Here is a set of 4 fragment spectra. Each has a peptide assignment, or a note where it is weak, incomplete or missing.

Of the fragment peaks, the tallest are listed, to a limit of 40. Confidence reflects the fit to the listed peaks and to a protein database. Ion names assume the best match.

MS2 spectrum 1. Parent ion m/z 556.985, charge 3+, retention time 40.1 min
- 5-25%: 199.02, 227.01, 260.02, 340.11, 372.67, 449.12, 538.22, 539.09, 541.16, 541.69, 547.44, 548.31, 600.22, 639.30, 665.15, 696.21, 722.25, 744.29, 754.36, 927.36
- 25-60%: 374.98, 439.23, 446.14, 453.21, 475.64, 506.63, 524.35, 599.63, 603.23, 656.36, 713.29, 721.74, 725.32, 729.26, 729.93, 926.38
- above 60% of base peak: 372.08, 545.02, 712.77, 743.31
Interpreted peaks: y2 260.02, y4 446.14, y5 545.02, y7 743.31, y13^2+ 665.15, y14^2+ 721.74, b2 227.01, b3 340.11, b4 453.21, b6 639.30, b7 754.36, b9 926.38, y7-H2O 725.32, y9-H2O^2+ 449.12, y10-H2O^2+ 506.63, b12-H2O^2+ 603.23, b14-H2O^2+ 696.21, a2 199.02, y7^2+ or y3-NH3 372.08, y7 isotope 744.29, b9 isotope 927.36
Best candidate: LIILVSDGDPTVGELK [99%]

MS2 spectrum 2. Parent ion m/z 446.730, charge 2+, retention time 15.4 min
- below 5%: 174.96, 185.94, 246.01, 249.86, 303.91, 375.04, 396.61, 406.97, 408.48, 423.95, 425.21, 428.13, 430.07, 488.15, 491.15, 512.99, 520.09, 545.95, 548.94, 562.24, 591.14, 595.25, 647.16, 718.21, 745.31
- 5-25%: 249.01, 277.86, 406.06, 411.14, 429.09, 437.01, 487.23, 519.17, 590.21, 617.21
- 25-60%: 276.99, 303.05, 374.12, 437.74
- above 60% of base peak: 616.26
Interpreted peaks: y1 174.96, y3 375.04, y5 616.26, y6 745.31, b2 276.99, b6 718.21, a2 249.01, precursor-H2O^2+ 437.74, y5 isotope 617.21
Best candidate: FEQLAER [80%]; alternatively M(ox)ETLNLR [15%]

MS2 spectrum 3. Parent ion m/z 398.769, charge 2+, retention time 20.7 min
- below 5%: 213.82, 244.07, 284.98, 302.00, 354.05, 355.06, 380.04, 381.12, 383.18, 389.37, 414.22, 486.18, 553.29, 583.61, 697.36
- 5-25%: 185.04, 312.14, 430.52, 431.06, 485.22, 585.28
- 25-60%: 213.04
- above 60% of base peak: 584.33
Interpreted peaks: y4 485.22, y5 584.33, b2 213.04, b3 312.14, a2 185.04, a4 381.12, y4 isotope 486.18, y5 isotope 585.28
Best candidate: VIVPQLK [40%]; alternatively VLVQIPK [25%]

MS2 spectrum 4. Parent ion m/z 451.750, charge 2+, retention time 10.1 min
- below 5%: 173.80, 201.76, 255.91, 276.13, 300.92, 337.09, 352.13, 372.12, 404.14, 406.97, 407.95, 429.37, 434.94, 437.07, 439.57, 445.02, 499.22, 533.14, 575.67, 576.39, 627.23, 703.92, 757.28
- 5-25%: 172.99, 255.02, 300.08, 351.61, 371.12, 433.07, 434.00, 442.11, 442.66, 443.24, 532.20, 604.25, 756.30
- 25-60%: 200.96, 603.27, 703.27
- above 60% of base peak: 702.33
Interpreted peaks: y2 276.13, y6^2+ 352.13, b6 627.23, y3-H2O 371.12, y7-H2O 756.30, precursor-H2O^2+ 442.66
Best candidate: QAVTNLKE [15%]; alternatively KLEQQEK [10%]

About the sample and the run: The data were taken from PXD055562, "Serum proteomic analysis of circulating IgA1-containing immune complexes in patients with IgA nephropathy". Sample from Homo sapiens. The study asks which serum proteins travel with IgA1 in circulating immune complexes in IgA nephropathy. Serum IgA1 from patients and healthy controls was purified and separated by size exclusion chromatography into three molecular forms: immune complexes, polymeric IgA1 and monomeric IgA1. Each form was proteolytically digested and its proteome profiled by LC-MS. Proteins were subjected to digestion with trypsin. The peptides were measured on LTQ Orbitrap Velos. Fragment m/z values are accurate only to about 0.5.